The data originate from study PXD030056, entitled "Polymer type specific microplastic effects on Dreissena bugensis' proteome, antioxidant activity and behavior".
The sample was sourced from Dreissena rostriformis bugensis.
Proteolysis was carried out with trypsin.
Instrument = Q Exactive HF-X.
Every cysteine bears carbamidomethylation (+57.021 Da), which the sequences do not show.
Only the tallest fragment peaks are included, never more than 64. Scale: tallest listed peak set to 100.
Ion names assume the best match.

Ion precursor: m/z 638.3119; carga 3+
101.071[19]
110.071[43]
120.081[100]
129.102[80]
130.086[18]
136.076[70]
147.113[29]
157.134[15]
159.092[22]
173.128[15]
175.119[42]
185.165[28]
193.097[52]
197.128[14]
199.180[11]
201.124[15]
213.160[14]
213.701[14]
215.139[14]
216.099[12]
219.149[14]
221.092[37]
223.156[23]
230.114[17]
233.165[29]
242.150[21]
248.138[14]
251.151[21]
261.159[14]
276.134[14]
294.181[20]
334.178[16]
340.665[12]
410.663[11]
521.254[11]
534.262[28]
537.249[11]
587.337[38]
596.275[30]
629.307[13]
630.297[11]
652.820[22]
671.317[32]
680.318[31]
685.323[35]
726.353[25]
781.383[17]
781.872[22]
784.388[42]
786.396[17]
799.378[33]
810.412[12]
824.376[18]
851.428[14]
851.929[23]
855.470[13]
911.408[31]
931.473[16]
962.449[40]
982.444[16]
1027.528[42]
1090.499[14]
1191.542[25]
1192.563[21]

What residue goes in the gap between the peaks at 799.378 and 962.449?
The difference is 163.071, which corresponds to tyrosine (Y), residue mass 163.063.

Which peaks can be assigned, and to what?
101.071: imm(Q)
110.071: imm(H)
120.081: imm(F)
136.076: imm(Y)
175.119: y1
193.097: a2
197.128: int(IT-H2O)
215.139: int(IT)
221.092: b2
230.114: int(TQ)
233.165: int(FI-CO)
242.150: int(IQ)
248.138: int(QF-CO)
261.159: int(FI)
276.134: int(QF)
334.178: b3
534.262: y5
537.249: y9-NH3(2+)
596.275: y10(2+)
652.820: y11(2+)
671.317: y6
726.353: y12(2+)
781.872: y13-NH3(2+)
799.378: y7
962.449: y8
1090.499: y9
1191.542: y10

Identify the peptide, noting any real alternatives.
GYIQFITQYQHSSGQR
Probability correct: 0.99

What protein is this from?
Protein transport protein SEC23 (DPMN_096295, A0A9D4L8G5, Dreissena polymorpha), residues 479 to 494.

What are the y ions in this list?
y1, y5, y6, y7, y8, y9, y10, y11 and y12.